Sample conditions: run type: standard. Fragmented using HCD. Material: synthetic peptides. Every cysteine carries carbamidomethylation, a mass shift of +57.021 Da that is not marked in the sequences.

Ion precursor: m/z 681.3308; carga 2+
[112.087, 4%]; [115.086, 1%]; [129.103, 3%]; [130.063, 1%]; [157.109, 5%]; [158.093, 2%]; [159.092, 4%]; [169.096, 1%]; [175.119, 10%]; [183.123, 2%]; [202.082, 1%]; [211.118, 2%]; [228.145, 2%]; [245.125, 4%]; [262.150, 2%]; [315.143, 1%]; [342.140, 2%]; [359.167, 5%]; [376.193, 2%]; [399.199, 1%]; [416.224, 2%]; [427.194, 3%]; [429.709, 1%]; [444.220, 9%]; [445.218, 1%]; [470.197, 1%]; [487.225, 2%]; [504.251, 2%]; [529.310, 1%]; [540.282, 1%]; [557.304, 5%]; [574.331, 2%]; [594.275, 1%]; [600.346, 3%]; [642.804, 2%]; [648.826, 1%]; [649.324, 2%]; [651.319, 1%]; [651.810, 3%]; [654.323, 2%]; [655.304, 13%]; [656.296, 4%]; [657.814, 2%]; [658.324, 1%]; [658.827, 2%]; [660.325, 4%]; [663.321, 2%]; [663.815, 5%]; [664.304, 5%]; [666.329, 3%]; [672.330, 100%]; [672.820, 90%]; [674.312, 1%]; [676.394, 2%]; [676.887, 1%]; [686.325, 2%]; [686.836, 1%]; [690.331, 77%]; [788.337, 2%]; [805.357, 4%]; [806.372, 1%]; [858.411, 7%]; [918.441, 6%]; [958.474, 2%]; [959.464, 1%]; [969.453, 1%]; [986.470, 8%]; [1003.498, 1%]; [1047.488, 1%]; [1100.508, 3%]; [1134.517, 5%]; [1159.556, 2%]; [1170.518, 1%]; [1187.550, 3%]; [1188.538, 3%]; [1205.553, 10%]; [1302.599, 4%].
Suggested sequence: RASEIDWQNSR [confident]
PTMs: none
Molecular formula: C56H88N20O20
Monoisotopic mass: 1360.6484 Da
Explained intensity: 84%
Cleavages seen: 10 of 10
Residues the ladder does not order: none
Peak assignments:
672.330	b6
672.820	parent-17^2+
690.331	y5
655.304	b6-17
1205.553	y10
175.119	y1
444.220	b4
986.470	b8
858.411	b7
918.441	y7
557.304	b5
157.109	y1-18
359.167	y3-17
1134.517	y9
805.357	y6
112.087	Imm-R-17
245.125	y2-17
159.092	Imm-W
1100.508	b9
1187.550	b10
427.194	b4-17
158.093	y1-17
262.150	y2
504.251	y4
958.474	a8
211.118	b2-17
376.193	y3
416.224	a4
654.323	b6-18
1159.556	a10
487.225	y4-17
788.337	y6-17
228.145	b2
429.709	b7^2+
529.310	a5
1047.488	y8
594.275	b10^2+
540.282	b5-17
1170.518	b10-17
202.082	int. NS
315.143	int. WQ